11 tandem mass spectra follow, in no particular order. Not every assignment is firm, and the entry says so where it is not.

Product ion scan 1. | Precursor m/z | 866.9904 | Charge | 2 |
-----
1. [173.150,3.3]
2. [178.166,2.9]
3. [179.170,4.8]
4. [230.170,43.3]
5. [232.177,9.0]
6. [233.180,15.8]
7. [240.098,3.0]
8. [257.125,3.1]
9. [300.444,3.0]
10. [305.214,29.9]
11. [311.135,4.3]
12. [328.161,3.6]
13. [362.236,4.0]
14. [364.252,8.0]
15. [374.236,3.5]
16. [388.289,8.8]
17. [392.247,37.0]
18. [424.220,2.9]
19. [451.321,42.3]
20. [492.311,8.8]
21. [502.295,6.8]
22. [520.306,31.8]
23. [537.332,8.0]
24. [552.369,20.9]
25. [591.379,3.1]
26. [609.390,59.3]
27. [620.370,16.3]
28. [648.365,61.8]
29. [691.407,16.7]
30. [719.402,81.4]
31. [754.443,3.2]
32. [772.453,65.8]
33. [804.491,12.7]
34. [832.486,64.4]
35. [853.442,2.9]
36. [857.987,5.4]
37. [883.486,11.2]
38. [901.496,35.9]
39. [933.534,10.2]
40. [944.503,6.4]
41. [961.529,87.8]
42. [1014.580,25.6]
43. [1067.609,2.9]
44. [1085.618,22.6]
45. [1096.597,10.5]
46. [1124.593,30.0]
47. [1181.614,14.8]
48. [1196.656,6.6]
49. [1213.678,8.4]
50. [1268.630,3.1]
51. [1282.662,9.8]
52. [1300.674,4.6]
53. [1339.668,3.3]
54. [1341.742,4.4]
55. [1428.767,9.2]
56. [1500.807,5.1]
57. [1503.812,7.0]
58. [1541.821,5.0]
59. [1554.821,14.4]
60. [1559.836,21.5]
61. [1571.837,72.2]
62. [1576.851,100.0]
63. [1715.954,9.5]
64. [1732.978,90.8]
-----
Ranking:
1. (+304.21)-SQQALEYGTK(+304.21) - 0.99
Formula: C64[13C]14H127N15[15N]4O24; Protein's organism: Homo sapiens
Assigned peaks: 451.321 is y1 +K(+304.21), 552.369 is y2 +T, 609.390 is y3 +G, 772.453 is y4 +Y, 901.496 is y5 +E, 1014.580 is y6 +L, 1085.618 is y7 +A, 1213.678 is y8 +Q, 1341.742 is y9 +Q, 392.247 is b1 +(+304.21)-S, 520.306 is b2 +Q, 648.365 is b3 +Q, 719.402 is b4 +A, 832.486 is b5 +L, 961.529 is b6 +E, 1124.593 is b7 +Y, 1181.614 is b8 +G, 1282.662 is b9 +T, 591.379 is y3-H2O, 754.443 is y4-H2O, 883.486 is y5-H2O, 1067.609 is y7-H2O, 1196.656 is y8-NH3, 502.295 is b2-H2O, 944.503 is b6-NH3, 364.252 is a1, 492.311 is a2, 620.370 is a3, 691.407 is a4, 804.491 is a5, 933.534 is a6, 1096.597 is a7, 857.987 is prec-H2O++, 1732.978 is prec, 257.125 is internal QQ, 328.161 is internal QQA, 305.214 is cleaved tag

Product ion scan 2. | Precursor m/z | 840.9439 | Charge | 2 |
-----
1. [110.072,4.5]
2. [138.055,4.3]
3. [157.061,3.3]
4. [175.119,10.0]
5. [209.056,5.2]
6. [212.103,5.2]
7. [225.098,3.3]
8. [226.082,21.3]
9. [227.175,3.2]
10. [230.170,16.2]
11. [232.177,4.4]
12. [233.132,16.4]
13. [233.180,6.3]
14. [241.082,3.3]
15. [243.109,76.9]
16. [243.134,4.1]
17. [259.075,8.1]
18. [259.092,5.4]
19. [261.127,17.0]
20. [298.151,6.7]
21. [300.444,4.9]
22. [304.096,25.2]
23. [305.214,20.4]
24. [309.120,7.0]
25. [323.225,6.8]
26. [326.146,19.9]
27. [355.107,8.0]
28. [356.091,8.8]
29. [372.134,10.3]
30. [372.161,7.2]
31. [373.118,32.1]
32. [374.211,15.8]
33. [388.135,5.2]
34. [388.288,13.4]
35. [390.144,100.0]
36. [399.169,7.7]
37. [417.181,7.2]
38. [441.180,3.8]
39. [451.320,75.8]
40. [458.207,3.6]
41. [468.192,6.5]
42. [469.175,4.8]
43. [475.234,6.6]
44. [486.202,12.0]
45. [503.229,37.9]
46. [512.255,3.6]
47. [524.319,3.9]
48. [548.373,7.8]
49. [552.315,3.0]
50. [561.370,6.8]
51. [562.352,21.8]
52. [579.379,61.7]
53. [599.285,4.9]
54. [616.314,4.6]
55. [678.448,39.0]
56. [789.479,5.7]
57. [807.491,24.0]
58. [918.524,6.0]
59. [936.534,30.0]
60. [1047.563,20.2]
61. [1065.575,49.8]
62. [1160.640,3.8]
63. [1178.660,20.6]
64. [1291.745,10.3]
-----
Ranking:
1. NQM(+15.99)LIEEEVQK(+304.21) - 0.99
Formula: C65[13C]7H122N16[15N]2O25S; Protein's organism: Homo sapiens
Assigned peaks: 451.320 is y1 +K(+304.21), 579.379 is y2 +Q, 678.448 is y3 +V, 807.491 is y4 +E, 936.534 is y5 +E, 1065.575 is y6 +E, 1178.660 is y7 +I, 1291.745 is y8 +L, 243.109 is b2 +NQ, 390.144 is b3 +M(+15.99), 503.229 is b4 +L, 616.314 is b5 +I, 561.370 is y2-H2O, 562.352 is y2-NH3, 789.479 is y4-H2O, 918.524 is y5-H2O, 1047.563 is y6-H2O, 1160.640 is y7-H2O, 225.098 is b2-H2O, 226.082 is b2-NH3, 326.146 is b3-CH4SO, 372.134 is b3-H2O, 373.118 is b3-NH3, 486.202 is b4-NH3, 552.315 is b5-CH4SO, 599.285 is b5-NH3, 475.234 is a4, 227.175 is internal LI, 233.132 is internal M(+15.99)L-CO, 241.082 is internal EE-H2O, 243.134 is internal IE, 259.092 is internal EE, 261.127 is internal M(+15.99)L, 374.211 is internal M(+15.99)LI, 388.135 is internal EEE, 305.214 is cleaved tag

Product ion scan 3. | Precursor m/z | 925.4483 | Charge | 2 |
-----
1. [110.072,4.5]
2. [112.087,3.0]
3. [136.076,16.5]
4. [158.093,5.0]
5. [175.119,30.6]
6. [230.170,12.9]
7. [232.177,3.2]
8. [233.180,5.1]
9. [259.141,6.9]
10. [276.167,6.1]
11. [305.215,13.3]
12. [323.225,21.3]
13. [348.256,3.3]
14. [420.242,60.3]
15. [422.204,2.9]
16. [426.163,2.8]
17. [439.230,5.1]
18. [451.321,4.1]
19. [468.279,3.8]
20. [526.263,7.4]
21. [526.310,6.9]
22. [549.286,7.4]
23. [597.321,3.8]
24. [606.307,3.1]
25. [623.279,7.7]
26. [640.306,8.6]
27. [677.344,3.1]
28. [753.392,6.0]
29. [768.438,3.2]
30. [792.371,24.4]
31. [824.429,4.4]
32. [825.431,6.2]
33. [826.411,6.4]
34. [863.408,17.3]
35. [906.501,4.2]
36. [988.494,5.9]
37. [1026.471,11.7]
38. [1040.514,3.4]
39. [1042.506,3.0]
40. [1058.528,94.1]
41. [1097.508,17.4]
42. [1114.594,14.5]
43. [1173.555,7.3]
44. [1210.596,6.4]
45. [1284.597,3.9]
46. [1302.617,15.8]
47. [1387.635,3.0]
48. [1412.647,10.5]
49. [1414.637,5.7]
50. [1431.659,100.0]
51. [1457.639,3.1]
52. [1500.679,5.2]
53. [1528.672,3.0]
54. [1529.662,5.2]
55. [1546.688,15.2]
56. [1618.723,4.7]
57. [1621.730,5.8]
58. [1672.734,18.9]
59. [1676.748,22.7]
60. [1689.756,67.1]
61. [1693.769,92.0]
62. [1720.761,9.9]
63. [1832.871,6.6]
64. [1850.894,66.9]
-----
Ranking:
1. (+304.21)-N(+0.98)EQDAYAINSYTR - 0.99
Formula: C73[13C]7H121N19[15N]2O29; Protein's organism: Homo sapiens
Assigned peaks: 175.119 is y1 +R, 276.167 is y2 +T, 439.230 is y3 +Y, 526.263 is y4 +S, 640.306 is y5 +N, 753.392 is y6 +I, 824.429 is y7 +A, 1058.528 is y9 +AY, 1173.555 is y10 +D, 420.242 is b1 +(+304.21)-N(+0.98), 549.286 is b2 +E, 677.344 is b3 +Q, 792.371 is b4 +D, 863.408 is b5 +A, 1026.471 is b6 +Y, 1097.508 is b7 +A, 1210.596 is b8 +I, 158.093 is y1-NH3, 259.141 is y2-NH3, 422.204 is y3-NH3, 623.279 is y5-NH3, 1040.514 is y9-H2O, 1284.597 is y11-NH3, 1412.647 is y12-H2O, 112.087 is Imm-R-NH3, 136.076 is Imm-Y, 305.215 is cleaved tag

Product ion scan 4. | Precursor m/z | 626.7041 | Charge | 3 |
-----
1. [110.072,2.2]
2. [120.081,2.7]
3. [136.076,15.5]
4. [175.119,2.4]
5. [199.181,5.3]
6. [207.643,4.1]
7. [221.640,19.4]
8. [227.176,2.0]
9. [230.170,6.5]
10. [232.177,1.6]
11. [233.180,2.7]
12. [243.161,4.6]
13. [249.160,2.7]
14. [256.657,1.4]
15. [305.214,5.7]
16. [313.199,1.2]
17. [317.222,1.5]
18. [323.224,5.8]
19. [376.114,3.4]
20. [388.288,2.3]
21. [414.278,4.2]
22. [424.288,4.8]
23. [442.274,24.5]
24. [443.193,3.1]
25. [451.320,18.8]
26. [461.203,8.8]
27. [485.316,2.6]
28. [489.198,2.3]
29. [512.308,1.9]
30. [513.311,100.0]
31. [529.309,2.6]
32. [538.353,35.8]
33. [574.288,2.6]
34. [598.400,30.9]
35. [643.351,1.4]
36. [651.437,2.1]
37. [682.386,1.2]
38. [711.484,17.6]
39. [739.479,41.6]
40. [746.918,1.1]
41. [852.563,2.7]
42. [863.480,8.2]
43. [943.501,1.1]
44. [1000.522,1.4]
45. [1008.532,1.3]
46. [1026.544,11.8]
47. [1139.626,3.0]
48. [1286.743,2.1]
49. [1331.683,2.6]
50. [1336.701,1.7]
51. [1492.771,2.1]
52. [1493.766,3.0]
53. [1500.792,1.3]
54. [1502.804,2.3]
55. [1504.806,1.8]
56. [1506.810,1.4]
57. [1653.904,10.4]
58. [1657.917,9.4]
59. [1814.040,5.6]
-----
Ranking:
1. (+304.21)-HALIIYD(-18.01)DLSK(+304.21) - 0.45
2. (+304.21)-HALIIYDD(-18.01)LSK(+304.21) - 0.45
Protein's organism: Homo sapiens
Assigned peaks (top candidate): 451.320 is y1 +K(+304.21), 538.353 is y2 +S, 651.437 is y3 +L, 863.480 is y5 +D(-18.01)D, 1026.544 is y6 +Y, 1139.626 is y7 +I, 442.274 is b1 +(+304.21)-H, 221.640 is b1++, 513.311 is b2 +A, 739.479 is b4 +LI, 852.563 is b5 +I, 1008.532 is y6-H2O, 414.278 is a1, 485.316 is a2, 598.400 is a3, 711.484 is a4, 199.181 is internal LI-CO, 227.176 is internal LI, 376.114 is internal YD(-18.01)D, 489.198 is internal IYD(-18.01)D, 110.072 is Imm-H, 136.076 is Imm-Y, 305.214 is cleaved tag

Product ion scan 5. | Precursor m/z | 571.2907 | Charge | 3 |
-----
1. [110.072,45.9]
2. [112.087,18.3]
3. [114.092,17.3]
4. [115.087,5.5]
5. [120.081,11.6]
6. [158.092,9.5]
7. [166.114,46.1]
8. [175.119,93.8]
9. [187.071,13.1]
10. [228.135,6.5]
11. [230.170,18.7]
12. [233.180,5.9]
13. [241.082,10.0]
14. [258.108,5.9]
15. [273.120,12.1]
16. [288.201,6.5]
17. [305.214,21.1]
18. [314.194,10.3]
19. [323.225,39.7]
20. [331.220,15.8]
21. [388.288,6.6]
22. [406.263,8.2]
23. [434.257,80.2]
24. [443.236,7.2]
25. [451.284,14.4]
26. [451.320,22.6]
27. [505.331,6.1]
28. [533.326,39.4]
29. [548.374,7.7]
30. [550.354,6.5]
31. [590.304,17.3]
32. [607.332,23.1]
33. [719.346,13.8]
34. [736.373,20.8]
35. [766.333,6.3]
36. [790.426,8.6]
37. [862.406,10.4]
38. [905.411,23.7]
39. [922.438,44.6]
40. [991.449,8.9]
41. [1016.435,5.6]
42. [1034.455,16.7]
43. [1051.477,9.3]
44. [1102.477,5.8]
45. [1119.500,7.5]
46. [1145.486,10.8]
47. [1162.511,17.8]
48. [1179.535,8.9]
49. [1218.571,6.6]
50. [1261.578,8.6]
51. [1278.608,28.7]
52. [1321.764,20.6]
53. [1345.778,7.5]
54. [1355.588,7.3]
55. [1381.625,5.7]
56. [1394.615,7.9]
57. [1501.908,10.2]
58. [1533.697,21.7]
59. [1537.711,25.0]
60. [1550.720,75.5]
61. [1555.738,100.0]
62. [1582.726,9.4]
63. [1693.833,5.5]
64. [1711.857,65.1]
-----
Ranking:
1. (+304.21)-EVQQ(+0.98)GEEFERR - 0.99
Formula: C66[13C]7H115N19[15N]2O26; Protein's organism: Homo sapiens
Assigned peaks: 175.119 is y1 +R, 331.220 is y2 +R, 166.114 is y2++, 607.332 is y4 +FE, 736.373 is y5 +E, 922.438 is y7 +GE, 1051.477 is y8 +Q(+0.98), 1179.535 is y9 +Q, 1278.608 is y10 +V, 434.257 is b1 +(+304.21)-E, 533.326 is b2 +V, 790.426 is b4 +QQ(+0.98), 158.092 is y1-NH3, 314.194 is y2-NH3, 443.236 is y3-NH3, 590.304 is y4-NH3, 719.346 is y5-NH3, 905.411 is y7-NH3, 1034.455 is y8-NH3, 1162.511 is y9-NH3, 1261.578 is y10-NH3, 406.263 is a1, 505.331 is a2, 1711.857 is prec, 187.071 is internal Q(+0.98)G, 228.135 is internal VQ, 258.108 is internal QQ(+0.98), 112.087 is Imm-R-NH3, 120.081 is Imm-F, 305.214 is cleaved tag

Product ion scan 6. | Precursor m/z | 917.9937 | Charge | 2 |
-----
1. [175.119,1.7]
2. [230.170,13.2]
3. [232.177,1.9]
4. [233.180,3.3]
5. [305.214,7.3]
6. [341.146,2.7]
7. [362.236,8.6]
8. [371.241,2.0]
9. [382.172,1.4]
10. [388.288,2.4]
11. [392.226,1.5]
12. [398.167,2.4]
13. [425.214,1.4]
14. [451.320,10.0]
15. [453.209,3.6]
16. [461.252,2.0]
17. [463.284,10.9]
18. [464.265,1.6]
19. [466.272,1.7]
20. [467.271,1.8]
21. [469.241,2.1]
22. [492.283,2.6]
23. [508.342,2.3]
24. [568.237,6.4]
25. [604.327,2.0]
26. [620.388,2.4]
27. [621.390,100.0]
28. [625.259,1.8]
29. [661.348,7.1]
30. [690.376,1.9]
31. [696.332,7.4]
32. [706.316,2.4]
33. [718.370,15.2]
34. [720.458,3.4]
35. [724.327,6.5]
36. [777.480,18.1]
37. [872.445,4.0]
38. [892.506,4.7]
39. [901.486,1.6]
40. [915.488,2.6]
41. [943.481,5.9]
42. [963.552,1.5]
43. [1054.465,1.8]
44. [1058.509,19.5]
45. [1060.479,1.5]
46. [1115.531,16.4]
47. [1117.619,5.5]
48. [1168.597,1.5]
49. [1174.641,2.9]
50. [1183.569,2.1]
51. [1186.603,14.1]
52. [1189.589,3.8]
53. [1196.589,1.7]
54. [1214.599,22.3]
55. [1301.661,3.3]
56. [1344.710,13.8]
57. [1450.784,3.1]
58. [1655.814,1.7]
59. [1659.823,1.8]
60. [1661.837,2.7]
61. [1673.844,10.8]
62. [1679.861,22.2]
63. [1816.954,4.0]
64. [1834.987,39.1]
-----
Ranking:
1. (+304.21)-GEP(+15.99)GGPGADGVP(+15.99)GK(+304.21) - 0.90
Formula: C66[13C]14H129N17[15N]4O27; Protein's organism: Homo sapiens
Assigned peaks: 451.320 is y1 +K(+304.21), 508.342 is y2 +G, 621.390 is y3 +P(+15.99), 720.458 is y4 +V, 777.480 is y5 +G, 892.506 is y6 +D, 963.552 is y7 +A, 1117.619 is y9 +PG, 1174.641 is y10 +G, 1344.710 is y12 +P(+15.99)G, 362.236 is b1 +(+304.21)-G, 604.327 is b3 +EP(+15.99), 661.348 is b4 +G, 718.370 is b5 +G, 872.445 is b7 +PG, 943.481 is b8 +A, 1058.509 is b9 +D, 1115.531 is b10 +G, 1214.599 is b11 +V, 1196.589 is b11-H2O, 463.284 is a2, 690.376 is a5, 915.488 is a8, 1186.603 is a11, 1834.987 is prec, 341.146 is internal PGAD, 382.172 is internal P(+15.99)GGPG, 398.167 is internal PGADG, 453.209 is internal P(+15.99)GGPGA, 305.214 is cleaved tag

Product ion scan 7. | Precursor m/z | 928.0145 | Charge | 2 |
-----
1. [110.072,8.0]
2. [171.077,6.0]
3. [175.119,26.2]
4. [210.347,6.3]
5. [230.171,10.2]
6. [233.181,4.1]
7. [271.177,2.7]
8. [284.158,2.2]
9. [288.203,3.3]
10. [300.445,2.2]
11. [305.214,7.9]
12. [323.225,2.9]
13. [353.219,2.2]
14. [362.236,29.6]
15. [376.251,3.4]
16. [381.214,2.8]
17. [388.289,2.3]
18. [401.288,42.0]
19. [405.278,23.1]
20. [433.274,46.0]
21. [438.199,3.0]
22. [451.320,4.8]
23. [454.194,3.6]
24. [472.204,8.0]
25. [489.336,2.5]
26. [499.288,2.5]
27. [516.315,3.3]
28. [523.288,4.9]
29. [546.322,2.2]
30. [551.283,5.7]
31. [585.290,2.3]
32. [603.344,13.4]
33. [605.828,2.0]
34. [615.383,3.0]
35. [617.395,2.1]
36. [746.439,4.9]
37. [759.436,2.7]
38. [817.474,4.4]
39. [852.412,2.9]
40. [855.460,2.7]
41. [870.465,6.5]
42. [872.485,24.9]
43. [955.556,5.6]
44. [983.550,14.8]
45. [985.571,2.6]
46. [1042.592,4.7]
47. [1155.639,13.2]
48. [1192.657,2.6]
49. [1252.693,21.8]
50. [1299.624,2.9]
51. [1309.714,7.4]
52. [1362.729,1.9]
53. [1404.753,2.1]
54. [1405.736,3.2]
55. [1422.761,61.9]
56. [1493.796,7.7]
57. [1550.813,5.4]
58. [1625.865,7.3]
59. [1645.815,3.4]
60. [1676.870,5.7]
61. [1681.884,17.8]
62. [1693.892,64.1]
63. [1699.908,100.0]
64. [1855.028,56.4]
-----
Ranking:
1. (+304.21)-GAP(+15.99)GPP(+15.99)GLP(+15.99)GSVDLLR - 0.75
Assigned peaks: 175.119 is y1 +R, 288.203 is y2 +L, 401.288 is y3 +L, 516.315 is y4 +D, 615.383 is y5 +V, 759.436 is y7 +GS, 872.485 is y8 +P(+15.99), 985.571 is y9 +L, 1042.592 is y10 +G, 1155.639 is y11 +P(+15.99), 1252.693 is y12 +P, 1309.714 is y13 +G, 1422.761 is y14 +P(+15.99), 1493.796 is y15 +A, 362.236 is b1 +(+304.21)-G, 433.274 is b2 +A, 546.322 is b3 +P(+15.99), 603.344 is b4 +G, 870.465 is b7 +PP(+15.99)G, 983.550 is b8 +L, 271.177 is y2-NH3, 499.288 is y4-NH3, 855.460 is y8-NH3, 1404.753 is y14-H2O, 1405.736 is y14-NH3, 405.278 is a2, 955.556 is a8, 1855.028 is prec, 171.077 is internal P(+15.99)G, 381.214 is internal PP(+15.99)GL, 438.199 is internal P(+15.99)GPP(+15.99)G, 472.204 is internal P(+15.99)GSVD, 551.283 is internal P(+15.99)GPP(+15.99)GL, 585.290 is internal P(+15.99)GSVDL, 305.214 is cleaved tag

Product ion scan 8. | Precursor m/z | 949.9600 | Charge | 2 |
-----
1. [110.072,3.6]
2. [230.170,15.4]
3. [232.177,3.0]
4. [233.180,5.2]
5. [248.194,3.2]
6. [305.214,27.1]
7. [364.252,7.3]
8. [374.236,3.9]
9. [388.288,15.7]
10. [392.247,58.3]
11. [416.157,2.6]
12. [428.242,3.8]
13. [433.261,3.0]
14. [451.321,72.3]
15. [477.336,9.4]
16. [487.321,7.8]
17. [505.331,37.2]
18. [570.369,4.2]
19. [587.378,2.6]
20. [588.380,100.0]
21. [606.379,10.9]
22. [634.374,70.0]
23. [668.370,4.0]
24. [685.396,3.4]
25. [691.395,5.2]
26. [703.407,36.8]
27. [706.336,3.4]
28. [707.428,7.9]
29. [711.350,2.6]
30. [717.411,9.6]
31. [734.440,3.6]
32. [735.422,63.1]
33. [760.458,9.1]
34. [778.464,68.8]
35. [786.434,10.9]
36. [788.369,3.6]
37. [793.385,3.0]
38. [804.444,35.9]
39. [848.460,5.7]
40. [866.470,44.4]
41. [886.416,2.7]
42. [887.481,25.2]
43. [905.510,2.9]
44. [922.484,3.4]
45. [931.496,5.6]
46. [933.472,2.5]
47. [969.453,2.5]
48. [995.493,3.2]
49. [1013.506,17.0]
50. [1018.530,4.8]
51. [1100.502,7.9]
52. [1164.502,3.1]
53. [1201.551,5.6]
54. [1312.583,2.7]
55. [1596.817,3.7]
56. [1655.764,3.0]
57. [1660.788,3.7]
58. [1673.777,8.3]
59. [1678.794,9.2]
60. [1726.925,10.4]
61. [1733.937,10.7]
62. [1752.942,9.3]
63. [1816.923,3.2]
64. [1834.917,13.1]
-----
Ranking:
1. (+304.21)-SLETC(+47.98)M(+15.99)YDHK(+304.21) - 0.90
Formula: C67[13C]14H129N15[15N]4O28S2; Protein's organism: Homo sapiens
Assigned peaks: 451.321 is y1 +K(+304.21), 588.380 is y2 +H, 703.407 is y3 +D, 866.470 is y4 +Y, 1013.506 is y5 +M(+15.99), 1164.502 is y6 +C(+47.98), 392.247 is b1 +(+304.21)-S, 505.331 is b2 +L, 634.374 is b3 +E, 735.422 is b4 +T, 886.416 is b5 +C(+47.98), 570.369 is y2-H2O, 685.396 is y3-H2O, 848.460 is y4-H2O, 995.493 is y5-H2O, 1100.502 is y6-CH4SO, 1201.551 is y7-CH4SO, 487.321 is b2-H2O, 717.411 is b4-H2O, 969.453 is b6-CH4SO, 364.252 is a1, 477.336 is a2, 606.379 is a3, 707.428 is a4, 416.157 is internal YDH, 110.072 is Imm-H, 305.214 is cleaved tag

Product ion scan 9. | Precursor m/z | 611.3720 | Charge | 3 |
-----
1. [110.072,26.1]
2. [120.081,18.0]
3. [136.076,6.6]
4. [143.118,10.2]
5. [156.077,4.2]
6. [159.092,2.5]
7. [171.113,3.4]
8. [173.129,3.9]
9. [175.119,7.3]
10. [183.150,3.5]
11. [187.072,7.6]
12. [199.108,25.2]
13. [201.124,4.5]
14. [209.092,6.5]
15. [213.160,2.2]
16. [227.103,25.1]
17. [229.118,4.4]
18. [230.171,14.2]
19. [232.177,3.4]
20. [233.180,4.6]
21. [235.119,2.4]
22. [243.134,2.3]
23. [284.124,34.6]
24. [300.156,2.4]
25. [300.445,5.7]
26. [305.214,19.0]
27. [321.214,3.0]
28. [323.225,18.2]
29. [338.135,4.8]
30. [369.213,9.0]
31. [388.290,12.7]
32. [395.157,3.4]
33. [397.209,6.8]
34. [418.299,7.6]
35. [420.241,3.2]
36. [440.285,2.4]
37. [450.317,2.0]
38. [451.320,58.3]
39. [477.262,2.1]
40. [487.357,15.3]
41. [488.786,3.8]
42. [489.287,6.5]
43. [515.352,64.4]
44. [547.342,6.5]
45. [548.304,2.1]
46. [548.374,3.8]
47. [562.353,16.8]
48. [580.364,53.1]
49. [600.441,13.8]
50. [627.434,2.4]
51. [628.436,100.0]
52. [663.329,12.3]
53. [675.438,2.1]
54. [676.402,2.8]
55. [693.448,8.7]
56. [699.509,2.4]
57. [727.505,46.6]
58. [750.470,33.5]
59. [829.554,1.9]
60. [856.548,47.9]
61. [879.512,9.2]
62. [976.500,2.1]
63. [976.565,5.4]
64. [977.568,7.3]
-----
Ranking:
1. (+304.21)-PLLVEPEGLEK(+304.21) - 0.99
Formula: C72[13C]14H144N14[15N]4O24
Assigned peaks: 451.320 is y1 +K(+304.21), 580.364 is y2 +E, 693.448 is y3 +L, 750.470 is y4 +G, 879.512 is y5 +E, 976.565 is y6 +P, 488.786 is y6++, 515.352 is b2 +(+304.21)-PL, 628.436 is b3 +L, 727.505 is b4 +V, 856.548 is b5 +E, 562.353 is y2-H2O, 675.438 is y3-H2O, 487.357 is a2, 600.441 is a3, 699.509 is a4, 143.118 is internal GL-CO, 171.113 is internal GL, 187.072 is internal EG, 199.108 is internal EP-CO, 201.124 is internal VE-CO, 209.092 is internal EP-H2O, 213.160 is internal LV, 227.103 is internal EP, 229.118 is internal VE, 243.134 is internal LE, 284.124 is internal PEG, 300.156 is internal EGL, 397.209 is internal PEGL, 305.214 is cleaved tag

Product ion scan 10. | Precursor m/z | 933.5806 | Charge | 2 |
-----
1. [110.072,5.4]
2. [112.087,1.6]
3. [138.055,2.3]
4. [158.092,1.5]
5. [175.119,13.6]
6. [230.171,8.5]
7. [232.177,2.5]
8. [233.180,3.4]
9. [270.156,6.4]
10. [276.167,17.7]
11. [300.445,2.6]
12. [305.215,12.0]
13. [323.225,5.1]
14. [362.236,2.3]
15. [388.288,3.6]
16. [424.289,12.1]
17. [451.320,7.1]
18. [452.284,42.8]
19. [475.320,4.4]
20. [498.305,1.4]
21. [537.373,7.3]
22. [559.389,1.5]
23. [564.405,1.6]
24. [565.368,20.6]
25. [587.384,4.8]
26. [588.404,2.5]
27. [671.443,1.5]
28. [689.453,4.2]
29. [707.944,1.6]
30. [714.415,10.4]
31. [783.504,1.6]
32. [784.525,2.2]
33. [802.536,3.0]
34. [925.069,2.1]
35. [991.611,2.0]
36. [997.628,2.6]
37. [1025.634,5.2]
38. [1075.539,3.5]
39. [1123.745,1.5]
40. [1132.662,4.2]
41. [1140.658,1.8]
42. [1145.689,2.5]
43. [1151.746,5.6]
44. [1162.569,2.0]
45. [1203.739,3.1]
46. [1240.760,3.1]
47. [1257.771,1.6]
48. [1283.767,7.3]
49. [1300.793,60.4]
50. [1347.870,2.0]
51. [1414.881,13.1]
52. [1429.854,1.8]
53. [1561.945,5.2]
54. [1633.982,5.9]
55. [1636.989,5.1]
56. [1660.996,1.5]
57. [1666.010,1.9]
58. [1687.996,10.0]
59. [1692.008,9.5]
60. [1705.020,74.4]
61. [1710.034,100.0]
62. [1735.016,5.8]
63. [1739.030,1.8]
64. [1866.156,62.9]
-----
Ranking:
1. (+304.21)-FIPGK(+304.21)PVLETR with an M+1 precursor - 0.99
Formula: C75[13C]14H147N17[15N]4O21; Protein's organism: Homo sapiens
Assigned peaks: 175.119 is y1 +R, 276.167 is y2 +T, 714.415 is y6, 1203.739 is y8 +GK(+304.21), 1300.793 is y9 +P, 452.284 is b1 +(+304.21)-F, 565.368 is b2 +I, 1151.746 is b5 +PGK(+304.21), 1347.870 is b7 +PV, 158.092 is y1-NH3, 1283.767 is y9-NH3, 424.289 is a1, 537.373 is a2, 1123.745 is a5, 587.384 is internal PGK(+304.21), 783.504 is internal PGK(+304.21)PV, 112.087 is Imm-R-NH3, 305.215 is cleaved tag

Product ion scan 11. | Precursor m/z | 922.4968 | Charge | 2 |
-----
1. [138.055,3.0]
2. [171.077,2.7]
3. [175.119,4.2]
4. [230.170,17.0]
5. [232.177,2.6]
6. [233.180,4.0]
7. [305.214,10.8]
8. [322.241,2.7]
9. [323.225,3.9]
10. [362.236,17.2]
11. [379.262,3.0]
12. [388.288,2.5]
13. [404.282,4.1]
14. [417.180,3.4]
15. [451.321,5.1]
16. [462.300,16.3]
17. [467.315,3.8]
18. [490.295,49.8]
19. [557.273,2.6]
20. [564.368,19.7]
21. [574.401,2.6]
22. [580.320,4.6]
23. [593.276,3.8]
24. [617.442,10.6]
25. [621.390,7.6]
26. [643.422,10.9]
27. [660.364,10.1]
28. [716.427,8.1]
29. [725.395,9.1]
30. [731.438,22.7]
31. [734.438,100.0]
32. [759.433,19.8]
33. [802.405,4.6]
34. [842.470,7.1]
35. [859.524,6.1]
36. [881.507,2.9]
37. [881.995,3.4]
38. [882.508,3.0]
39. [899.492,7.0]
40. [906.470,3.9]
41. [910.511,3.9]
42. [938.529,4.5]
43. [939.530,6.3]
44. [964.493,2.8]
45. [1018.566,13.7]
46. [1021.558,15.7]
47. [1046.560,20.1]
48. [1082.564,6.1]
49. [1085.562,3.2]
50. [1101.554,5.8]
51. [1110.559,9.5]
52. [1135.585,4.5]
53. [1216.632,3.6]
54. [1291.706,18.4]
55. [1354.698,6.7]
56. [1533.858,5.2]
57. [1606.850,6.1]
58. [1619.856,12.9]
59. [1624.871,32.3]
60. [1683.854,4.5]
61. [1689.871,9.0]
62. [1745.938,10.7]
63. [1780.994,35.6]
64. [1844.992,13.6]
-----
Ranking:
1. (+304.21)-GQP(+15.99)GVM(+15.99)GFP(+15.99)GP(+15.99)K(+304.21) - 0.75
Assigned peaks: 451.321 is y1 +K(+304.21), 564.368 is y2 +P(+15.99), 621.390 is y3 +G, 734.438 is y4 +P(+15.99), 881.507 is y5 +F, 938.529 is y6 +G, 1085.562 is y7 +M(+15.99), 1354.698 is y10 +P(+15.99)GV, 362.236 is b1 +(+304.21)-G, 490.295 is b2 +Q, 660.364 is b4 +P(+15.99)G, 759.433 is b5 +V, 906.470 is b6 +M(+15.99), 1110.559 is b8 +GF, 716.427 is y4-H2O, 842.470 is b6-CH4SO, 899.492 is b7-CH4SO, 1046.560 is b8-CH4SO, 1216.632 is b10-CH4SO, 462.300 is a2, 731.438 is a5, 1082.564 is a8, 171.077 is internal P(+15.99)G, 417.180 is internal P(+15.99)GVM(+15.99), 305.214 is cleaved tag, 882.508 is y5 isotope

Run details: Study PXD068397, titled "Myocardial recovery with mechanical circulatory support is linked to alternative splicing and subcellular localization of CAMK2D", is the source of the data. The specimen is from Homo sapiens. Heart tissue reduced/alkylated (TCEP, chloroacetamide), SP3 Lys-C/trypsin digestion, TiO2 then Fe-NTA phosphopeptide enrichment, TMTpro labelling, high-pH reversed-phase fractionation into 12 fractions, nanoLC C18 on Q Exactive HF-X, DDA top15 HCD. The protein sample was treated with trypsin for digestion. MS/MS acquired on Q Exactive HF-X. Charge deconvolution was applied to those fragments whose charge was readable.